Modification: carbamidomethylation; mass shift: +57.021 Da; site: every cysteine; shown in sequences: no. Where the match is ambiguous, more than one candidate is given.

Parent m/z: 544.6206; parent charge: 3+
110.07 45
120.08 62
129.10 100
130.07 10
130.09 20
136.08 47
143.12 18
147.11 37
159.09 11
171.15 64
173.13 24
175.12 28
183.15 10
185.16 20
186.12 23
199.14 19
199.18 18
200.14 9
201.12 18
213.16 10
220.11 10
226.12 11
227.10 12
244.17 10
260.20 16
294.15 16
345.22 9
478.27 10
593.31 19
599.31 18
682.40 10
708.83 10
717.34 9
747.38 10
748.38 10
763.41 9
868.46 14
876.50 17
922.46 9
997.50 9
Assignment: VVLFNHSDSPFEIK
Posterior probability: 90%
Mods: none
Molecular formula: C76H114N18O22
Precursor error: +2.7 ppm
Cleavages seen: 4 of 13
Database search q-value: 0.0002
Species: Tenebrio molitor
Neutral mass: 1630.840 Da
Order taken from the database: L3-H6, S7-E12
Fragment annotation: y1-H2O at 129.10, a2 at 171.15, imm. F at 120.08, imm. H at 110.07, y1 at 147.11, y1-NH3 at 130.09, b2 at 199.14, y2 at 260.20, y8 at 922.46

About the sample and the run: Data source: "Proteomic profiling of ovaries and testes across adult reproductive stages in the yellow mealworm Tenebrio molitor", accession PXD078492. Organism(s): Tenebrio molitor. Experimental condition: material: ovary; time: 1 days post-eclosion. Proteins were subjected to digestion with trypsin. Which instrument and fragmentation? Q Exactive HF and HCD.